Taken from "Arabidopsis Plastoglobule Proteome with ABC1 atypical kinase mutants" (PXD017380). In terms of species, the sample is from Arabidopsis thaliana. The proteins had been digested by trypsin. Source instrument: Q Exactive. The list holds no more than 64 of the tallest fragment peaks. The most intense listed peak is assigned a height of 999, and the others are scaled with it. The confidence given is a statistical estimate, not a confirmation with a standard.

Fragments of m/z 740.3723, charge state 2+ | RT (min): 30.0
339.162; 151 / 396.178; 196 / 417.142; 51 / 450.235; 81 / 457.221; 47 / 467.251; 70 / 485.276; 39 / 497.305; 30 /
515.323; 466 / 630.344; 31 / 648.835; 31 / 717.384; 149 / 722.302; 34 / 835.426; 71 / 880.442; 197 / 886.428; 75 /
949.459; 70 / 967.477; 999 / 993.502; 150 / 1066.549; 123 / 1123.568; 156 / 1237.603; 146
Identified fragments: 339.162 [b3-H2O] | 497.305 [y5-H2O] | 515.323 [y5] | 630.344 [y6] | 717.384 [y7] | 880.442 [y8] | 949.459 [y9-H2O] | 967.477 [y9] | 1066.549 [y10] | 1123.568 [y11] | 1237.603 [y12]
Leading candidate: ELNGVSYSDPATVK
ID confidence: 99%
Alternative assignments: none close
Chemical formula: C64H102N16O24
Theoretical neutral mass: 1478.7253 Da
Explained intensity: 75%
Bond coverage: 8 of 13
From protein: Photosystem II CP47 reaction center protein (psbB, P56777)
Species: Arabidopsis thaliana
Cleavage: one end was not made by the enzyme
Order not fixed by the main ion series: E1-L2, P10-K14